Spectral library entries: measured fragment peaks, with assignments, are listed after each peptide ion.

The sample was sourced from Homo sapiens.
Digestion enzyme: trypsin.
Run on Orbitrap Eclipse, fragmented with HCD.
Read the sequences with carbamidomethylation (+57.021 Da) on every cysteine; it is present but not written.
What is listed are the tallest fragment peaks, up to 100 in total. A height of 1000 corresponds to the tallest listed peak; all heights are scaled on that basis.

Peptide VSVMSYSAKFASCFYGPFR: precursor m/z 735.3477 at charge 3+
1537.7465 = 148 <y13> / 1450.7030 = 120 <y12> /
1379.6715 = 252 <y11> / 1251.8579 = 61 /
1251.5760 = 1000 <y10> / 1104.5035 = 736 <y9> /
1087.4846 = 47 <y9-17> / 1052.9956 = 357 <y18^2+> /
1044.4844 = 54 <y18-17^2+> / 1033.4724 = 537 <y8> /
1009.9828 = 253 <y17^2+ M+1> / 1009.4791 = 184 <y17^2+> /
983.9516 = 181 / 983.4561 = 48 /
977.9973 = 113 / 977.4724 = 51 /
975.4597 = 43 / 961.4678 = 55 /
959.9448 = 520 <y16^2+> / 951.4357 = 70 <y16-17^2+> /
946.4310 = 218 <y7> / 940.9458 = 94 /
940.4412 = 67 / 912.4694 = 59 /
909.8218 = 45 / 894.5881 = 47 /
894.4214 = 579 <y15^2+> / 886.4268 = 103 /
885.9120 = 94 <y15-17^2+> / 885.4081 = 60 /
855.8869 = 150 <b15-18^2+> / 855.3801 = 122 /
851.8983 = 58 / 850.9067 = 184 <y14^2+> /
850.4958 = 71 / 849.4177 = 54 /
843.4193 = 47 / 842.4344 = 35 /
839.7661 = 39 / 815.3853 = 62 /
802.7984 = 40 / 802.1398 = 47 /
797.3638 = 49 / 790.4116 = 47 /
786.3989 = 248 <y6> / 769.3708 = 235 <y13^2+> /
761.3916 = 38 / 755.3752 = 87 /
748.4113 = 92 / 725.8569 = 91 <y12^2+> /
713.3306 = 50 / 711.8386 = 41 /
690.3356 = 200 <y11^2+> / 686.3781 = 79 /
685.7585 = 45 / 684.3427 = 59 /
666.3257 = 76 / 648.0673 = 42 /
639.3313 = 372 <y5> / 597.3099 = 43 /
537.2711 = 51 / 476.2667 = 386 <y4> /
459.2396 = 65 <y4-17> / 419.2444 = 111 <y3> /
393.2049 = 41 / 391.1664 = 106 /
387.1739 = 78 / 369.1623 = 64 /
364.1339 = 62 / 320.1274 = 99 /
318.1501 = 59 <internal-SVM> / 304.1329 = 37 /
300.1397 = 50 <internal-SVM-18> / 287.1756 = 69 <internal-SAK> /
286.1791 = 150 <b3> / 280.1155 = 38 /
278.1157 = 72 / 268.1679 = 593 <b3-18> /
251.1031 = 57 <internal-SY> / 237.1228 = 35 /
233.0935 = 40 <internal-SY-18> / 231.1168 = 115 <internal-VM> /
223.1457 = 44 / 223.1079 = 64 <internal-SY-28> /
221.1298 = 143 / 203.1227 = 131 <internal-VM-28> /
200.1403 = 107 <internal-AK> / 187.1089 = 344 <b2> /
181.5282 = 79 / 177.1042 = 38 /
175.1197 = 97 <y1> / 169.0975 = 80 <b2-18> /
159.1140 = 265 <a2> / 159.1003 = 41 /
159.0919 = 90 / 155.9866 = 34 /
155.1186 = 80 / 136.0763 = 454 <immonium Y> /
129.1027 = 349 / 120.0812 = 239 <immonium F>
Confidence: high, 99%

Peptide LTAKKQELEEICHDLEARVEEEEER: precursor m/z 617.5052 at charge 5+
1217.3691 = 125 / 988.1696 = 130 /
953.5582 = 154 / 901.9189 = 167 /
900.9011 = 170 <y14^2+> / 890.7629 = 272 <y21^3+> /
848.4277 = 166 <b14^2+> / 842.4004 = 145 /
821.3795 = 191 / 820.8967 = 161 <y13^2+> /
809.9434 = 240 / 763.0320 = 171 /
753.3747 = 127 / 752.8617 = 261 <y12^2+ M+1> /
752.3607 = 240 <y12^2+> / 746.3687 = 345 /
746.1165 = 244 / 745.8566 = 130 /
743.8671 = 787 / 743.6180 = 1000 /
743.3665 = 736 / 742.3636 = 175 /
724.6641 = 152 <y17^3+> / 721.3431 = 127 /
718.6092 = 641 / 718.3579 = 773 /
718.1100 = 352 / 700.5963 = 153 /
700.3433 = 168 / 694.8435 = 293 <y11^2+> /
681.6461 = 142 <y16^3+> / 668.5759 = 120 /
650.3337 = 291 / 638.9666 = 119 /
638.3034 = 117 <y10^2+> / 635.9814 = 112 /
629.3704 = 110 / 614.5150 = 113 /
614.1085 = 102 <precursor-17^5+> / 613.9069 = 141 <precursor-18^5+> /
600.9340 = 211 <y14^3+> / 597.2797 = 122 /
595.2852 = 126 / 595.0920 = 165 /
573.7794 = 154 <y9^2+> / 566.6191 = 104 /
558.3449 = 113 / 547.5954 = 113 <y13^3+> /
304.1636 = 159 <y2> / 286.6941 = 97 /
274.1892 = 123 / 231.0968 = 125 /
215.1405 = 300 <b2> / 200.1403 = 88 /
187.1454 = 238 <a2> / 175.1199 = 208 <y1> /
172.8101 = 78 / 151.2762 = 88 /
151.2591 = 153 / 151.2500 = 410 /
151.2269 = 995 / 151.2171 = 401 /
151.2085 = 85 / 151.1824 = 98 /
147.5490 = 82 / 143.0450 = 70 /
139.4018 = 77 / 136.0762 = 207 /
129.1030 = 328 / 129.0937 = 79 /
120.0816 = 166 / 110.0718 = 82 <immonium H>
Confidence: high, 99%

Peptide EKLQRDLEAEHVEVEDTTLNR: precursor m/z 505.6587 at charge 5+
1212.6204 = 66 <b10> / 1194.6144 = 46 <b10-18> /
1002.4948 = 39 <b17-18^2+> / 960.9711 = 170 <b16^2+> /
955.4864 = 35 / 951.9603 = 49 <b16-18^2+> /
903.9557 = 104 <b15^2+ M+1> / 903.4542 = 79 <b15^2+> /
894.4464 = 60 <b15-18^2+> / 838.9349 = 152 <b14^2+> /
832.4007 = 65 / 830.4296 = 147 <b14-18^2+ M+1> /
829.9265 = 105 <b14-18^2+> / 824.9315 = 34 /
789.4000 = 281 <b13^2+> / 780.3945 = 236 <b13-18^2+> /
775.8749 = 44 / 775.3952 = 49 /
774.8920 = 40 / 724.8788 = 110 <b12^2+> /
719.3763 = 30 / 715.8738 = 90 <b12-18^2+> /
710.8738 = 66 / 710.3610 = 37 /
702.3511 = 37 / 701.3669 = 33 /
690.6948 = 35 / 683.3474 = 30 /
675.3446 = 217 <b11^2+> / 668.6625 = 41 /
666.3398 = 165 <b11-18^2+> / 661.3404 = 125 /
660.8329 = 81 / 657.3385 = 38 /
652.3417 = 85 / 640.9825 = 86 <b16^3+> /
635.3130 = 88 / 634.9771 = 65 /
607.3202 = 37 / 606.8114 = 31 <b10^2+> /
604.3412 = 41 <y5> / 602.6401 = 66 <b15^3+> /
596.9692 = 67 / 596.3062 = 54 /
568.3193 = 60 / 560.3024 = 40 /
559.9603 = 91 <b14^3+ M+1> / 559.6262 = 78 <b14^3+> /
558.7845 = 81 / 558.5328 = 77 /
554.2863 = 76 / 553.6227 = 121 /
550.2958 = 56 / 546.7768 = 32 /
544.2900 = 51 / 526.6025 = 188 <b13^3+> /
522.7619 = 36 / 522.5118 = 38 /
520.5997 = 240 / 515.7581 = 58 /
515.5071 = 55 / 511.7538 = 34 /
511.2627 = 51 / 503.2941 = 431 <y4> /
498.6558 = 42 / 495.6561 = 34 /
495.4544 = 141 / 495.2533 = 150 /
495.0529 = 232 / 494.8525 = 144 /
491.4489 = 38 / 490.2437 = 55 /
490.0558 = 31 / 488.2467 = 33 /
486.4482 = 42 / 486.2530 = 48 /
444.5622 = 101 / 419.7439 = 54 /
402.2462 = 1000 <y3> / 385.2195 = 37 <y3-17> /
376.7054 = 38 <b6-18^2+> / 328.1152 = 31 /
289.1617 = 482 <y2> / 284.6634 = 48 /
272.1713 = 51 / 272.1349 = 136 <y2-17> /
252.1497 = 63 <y4^2+> / 245.0763 = 52 <internal-ED> /
240.1339 = 131 <b2-18> / 229.1179 = 69 <internal-DL> /
227.0664 = 44 <internal-ED-18> / 222.1236 = 37 /
217.0816 = 33 <internal-DT> / 201.1230 = 82 <internal-DL-28> /
199.0711 = 55 <internal-DT-18> / 187.1436 = 62 /
175.1184 = 132 <y1> / 171.0761 = 38 /
129.1016 = 204 / 110.0708 = 89 <immonium H>
Confidence: high, 99%

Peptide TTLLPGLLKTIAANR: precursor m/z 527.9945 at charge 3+
1153.7020 = 128 <y11> / 1056.6498 = 44 <y10> /
999.6234 = 14 <y9> / 886.5449 = 105 <y8> /
773.4622 = 166 <y7> / 756.4371 = 10 <y7-17> /
740.9620 = 30 <y14^2+> / 723.4740 = 12 /
690.4403 = 157 <y13^2+> / 645.3677 = 205 <y6> /
633.8983 = 272 <y12^2+> / 627.3569 = 12 <y6-18> /
624.8959 = 22 <y12-18^2+> / 577.3561 = 1000 <y11^2+> /
568.3511 = 49 <y11-18^2+> / 544.3198 = 65 <y5> /
509.3445 = 40 <internal-PGLLK> / 507.3156 = 37 /
500.3155 = 14 <y9^2+> / 494.3335 = 18 /
431.2357 = 92 <y4> / 385.2399 = 28 /
381.2499 = 70 <internal-LLPG> / 367.2333 = 10 /
360.1990 = 20 <y3> / 353.2548 = 53 /
316.1865 = 58 <b3> / 298.1760 = 178 <b3-18> /
268.1653 = 118 <internal-LPG> / 254.1502 = 25 /
242.1859 = 17 <internal-LK> / 240.1705 = 10 /
227.1752 = 21 <internal-LL> / 226.1546 = 16 /
215.1385 = 39 <internal-TL> / 203.1021 = 124 <b2> /
199.1802 = 55 <internal-LL-28> / 187.1435 = 37 <internal-TL-28> /
185.0916 = 80 <b2-18> / 175.1072 = 161 <a2> /
159.0757 = 14 / 157.0966 = 61 /
155.0810 = 40 <internal-PG> / 130.0857 = 120 /
129.1016 = 38 / 112.0751 = 15
Confidence: high, 99%